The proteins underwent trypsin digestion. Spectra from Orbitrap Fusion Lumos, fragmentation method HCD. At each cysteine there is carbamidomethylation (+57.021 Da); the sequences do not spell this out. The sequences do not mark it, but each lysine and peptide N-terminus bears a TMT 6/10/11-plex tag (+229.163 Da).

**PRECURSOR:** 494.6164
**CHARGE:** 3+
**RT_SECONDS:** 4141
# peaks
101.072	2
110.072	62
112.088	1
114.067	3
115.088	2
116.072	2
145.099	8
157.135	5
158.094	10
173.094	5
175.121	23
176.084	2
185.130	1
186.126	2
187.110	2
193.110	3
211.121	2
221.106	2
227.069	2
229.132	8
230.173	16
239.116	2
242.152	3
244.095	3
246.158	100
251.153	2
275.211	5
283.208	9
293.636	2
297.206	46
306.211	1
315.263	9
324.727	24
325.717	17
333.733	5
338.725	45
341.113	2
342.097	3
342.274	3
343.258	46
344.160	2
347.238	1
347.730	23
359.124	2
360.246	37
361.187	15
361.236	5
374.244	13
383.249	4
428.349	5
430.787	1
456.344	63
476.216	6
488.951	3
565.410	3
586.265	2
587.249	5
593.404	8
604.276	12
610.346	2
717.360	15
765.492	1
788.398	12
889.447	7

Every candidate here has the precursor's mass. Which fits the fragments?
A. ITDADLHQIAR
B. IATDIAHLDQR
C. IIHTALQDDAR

Option: C; peptide: IIHTALQDDAR. Matches among the b and y ions: 3 for A, 2 for B and 15 for C.

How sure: secure, 99%
Ions assigned: 246.158 y2, 456.344 b2, 110.072 imm(H), 343.258 b1, 297.206 b3++, 338.725 b4-H2O++, 175.121 y1, 347.730 b4++, 230.173 tag ion, 361.187 y3, 717.360 y6, 374.244 b5-H2O++, 604.276 y5, 788.398 y7, 158.094 y1-NH3, 315.263 a1, 593.404 b3, 145.099 int. TA-CO, 229.132 y2-NH3, 889.447 y8, 476.216 y4, 587.249 y5-NH3, 428.349 a2, 157.135 int. AL-CO, 173.094 int. TA, 383.249 b5++, 565.410 a3, 242.152 int. LQ, 244.095 int. QD, 239.116 int. HT, 251.153 int. IH, 586.265 y5-H2O, 359.124 int. QDD, 221.106 int. HT-H2O, 211.121 int. HT-CO, 101.072 imm(Q), 344.160 y3-NH3, 293.636 y5-H2O++, 430.787 b6-H2O++, 112.088 imm(R-NH3), 765.492 b5, 185.130 int. AL